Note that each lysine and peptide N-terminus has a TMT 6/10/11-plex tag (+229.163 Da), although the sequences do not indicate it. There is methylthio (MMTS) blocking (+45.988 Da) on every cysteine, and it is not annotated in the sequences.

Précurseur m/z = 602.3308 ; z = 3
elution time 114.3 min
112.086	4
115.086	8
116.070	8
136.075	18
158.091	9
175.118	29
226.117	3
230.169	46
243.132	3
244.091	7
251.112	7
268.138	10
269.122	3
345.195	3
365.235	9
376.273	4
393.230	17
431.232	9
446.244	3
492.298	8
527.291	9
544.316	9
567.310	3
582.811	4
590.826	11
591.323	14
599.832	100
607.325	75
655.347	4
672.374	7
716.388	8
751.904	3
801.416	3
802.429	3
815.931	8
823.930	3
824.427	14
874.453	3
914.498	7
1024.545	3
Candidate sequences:
* YVDQRLEQLGAQR | 0.99
Modified residues: only the fixed ones
Calculated mass: 1803.9794 Da
Intensity explained: 86%
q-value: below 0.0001
Observed mass: 1803.971 Da
Order not fixed by the main ion series: Q4-R5
Fragment matches: 112.086 [immonium R-NH3]; 136.075 [immonium Y]; 158.091 [y1-NH3+]; 175.118 [y1+]; 230.169 [cleaved tag]; 243.132 [int(LE)]; 244.091 [int(DQ)]; 365.235 [a1+]; 393.230 [b1+]; 431.232 [y4+]; 446.244 [b5++]; 492.298 [b2+]; 527.291 [y5-NH3+]; 544.316 [y5+]; 567.310 [b7++]; 590.826 [y10-H2O++]; 591.323 [y10-NH3++]; 599.832 [y10++]; 607.325 [b3+]; 655.347 [y6-NH3+]; 672.374 [y6+]; 716.388 [b10++]; 751.904 [b11++]; 801.416 [y7+]; 815.931 [b12++]; 874.453 [b5-NH3+]; 914.498 [y8+]

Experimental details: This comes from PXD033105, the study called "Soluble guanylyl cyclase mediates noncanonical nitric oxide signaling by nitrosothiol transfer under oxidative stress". The study covers Mus musculus and Rattus norvegicus. Proteins digested with trypsin, TMT 10-plex labelled, pooled, high-pH RP fractionated; biotinylated (formerly S-nitrosated) peptides enriched by avidin affinity; nano-LC C18 on Orbitrap, data-dependent CID MS/MS. Cleaved with trypsin. The experiment used Q Exactive HF as its mass spectrometer.